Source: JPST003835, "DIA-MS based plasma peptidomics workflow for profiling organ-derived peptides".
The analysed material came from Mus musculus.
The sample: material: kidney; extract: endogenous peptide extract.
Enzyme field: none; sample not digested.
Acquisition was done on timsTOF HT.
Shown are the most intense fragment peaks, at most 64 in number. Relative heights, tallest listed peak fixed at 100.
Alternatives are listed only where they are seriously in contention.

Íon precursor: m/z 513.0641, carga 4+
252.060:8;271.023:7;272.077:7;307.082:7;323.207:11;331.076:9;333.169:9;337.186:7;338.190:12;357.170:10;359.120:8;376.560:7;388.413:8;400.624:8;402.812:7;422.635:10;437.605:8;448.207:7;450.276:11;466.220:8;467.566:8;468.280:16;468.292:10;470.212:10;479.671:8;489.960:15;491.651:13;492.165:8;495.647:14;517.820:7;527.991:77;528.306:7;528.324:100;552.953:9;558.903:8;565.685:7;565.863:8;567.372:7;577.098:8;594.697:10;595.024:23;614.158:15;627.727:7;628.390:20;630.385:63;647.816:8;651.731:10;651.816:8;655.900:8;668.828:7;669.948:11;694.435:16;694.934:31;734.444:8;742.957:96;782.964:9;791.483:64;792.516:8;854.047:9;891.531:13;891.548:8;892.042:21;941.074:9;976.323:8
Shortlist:
- PAVSLPPKENALFKRILR, probability 0.90
Modified residues: none | Formula: C95H161N27O23 | Precursor mass error: +0.7 ppm | Explained intensity: 54% | Bond coverage: 8 of 17 | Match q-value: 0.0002 | Taxon: Mus musculus | Observed mass: 2048.227 Da | Residues the ladder does not order: P1-A2, N10-R18
Peaks accounted for: y13^3+ isotope at 528.32 | y12^2+ at 742.96 | y13^3+ at 527.99 | y13^2+ at 791.48 | y10^2+ at 630.39 | y11^2+ at 694.44 | b5 at 468.28 | y12^3+ at 495.65 | b5-18 at 450.28 | int. PPK at 323.21 | y15^3+ at 594.70 | y13-17^2+ at 782.96 | y16^2+ at 941.07 | y9^2+ at 565.86 | y15^2+ at 891.55 | y12-17^2+ at 734.44 | b4-18 at 337.19 | y16^3+ at 627.73 | y14^3+ at 565.69